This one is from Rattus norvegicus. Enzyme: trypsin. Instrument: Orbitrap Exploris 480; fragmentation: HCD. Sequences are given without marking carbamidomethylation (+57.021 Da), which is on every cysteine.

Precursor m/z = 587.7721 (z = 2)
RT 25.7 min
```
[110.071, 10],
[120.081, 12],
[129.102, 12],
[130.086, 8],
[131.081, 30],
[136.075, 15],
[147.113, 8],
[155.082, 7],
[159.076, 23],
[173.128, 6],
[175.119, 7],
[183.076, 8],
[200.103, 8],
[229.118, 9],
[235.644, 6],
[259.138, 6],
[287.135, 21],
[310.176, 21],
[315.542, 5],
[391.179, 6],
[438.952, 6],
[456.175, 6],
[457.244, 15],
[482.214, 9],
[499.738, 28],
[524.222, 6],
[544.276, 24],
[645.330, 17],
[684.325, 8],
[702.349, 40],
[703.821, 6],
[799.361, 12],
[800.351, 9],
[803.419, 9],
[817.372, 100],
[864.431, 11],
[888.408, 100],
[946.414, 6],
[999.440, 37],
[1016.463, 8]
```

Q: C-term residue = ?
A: Lysine (K).

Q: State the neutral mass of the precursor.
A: It is 1173.530 Da, since (m/z − 1.00728) × 2 gives that value.

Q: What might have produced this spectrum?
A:
1) SAQAN[+0.9840]GTSFYK (99%)

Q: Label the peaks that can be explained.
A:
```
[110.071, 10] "?",
[120.081, 12] "F immonium",
[129.102, 12] "y1-H2O",
[130.086, 8] "y1-NH3",
[131.081, 30] "a2",
[136.075, 15] "Y immonium",
[147.113, 8] "y1",
[155.082, 7] "?",
[159.076, 23] "b2",
[173.128, 6] "?",
[175.119, 7] "?",
[183.076, 8] "?",
[200.103, 8] "internal AQ",
[229.118, 9] "?",
[235.644, 6] "?",
[259.138, 6] "a3",
[287.135, 21] "b3",
[310.176, 21] "y2",
[315.542, 5] "?",
[391.179, 6] "?",
[438.952, 6] "?",
[456.175, 6] "b5-NH3",
[457.244, 15] "y3",
[482.214, 9] "?",
[499.738, 28] "?",
[524.222, 6] "?",
[544.276, 24] "y4",
[645.330, 17] "y5",
[684.325, 8] "?",
[702.349, 40] "y6",
[703.821, 6] "?",
[799.361, 12] "y7-H2O",
[800.351, 9] "y7-NH3",
[803.419, 9] "?",
[817.372, 100] "y7",
[864.431, 11] "?",
[888.408, 100] "y8",
[946.414, 6] "?",
[999.440, 37] "y9-NH3",
[1016.463, 8] "y9"
```

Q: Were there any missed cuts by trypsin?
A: Zero.

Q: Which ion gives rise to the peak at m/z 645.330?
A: m/z 645.330: y5, the last 5 residues (TSFYK), charge 1+.

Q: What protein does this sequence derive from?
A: Proton-coupled zinc antiporter SLC30A9, mitochondrial (Slc30a9, A0A8I5ZUD8), residues 369 to 379.

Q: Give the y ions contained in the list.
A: y1, y2, y3, y4, y5, y6, y7, y8 and y9.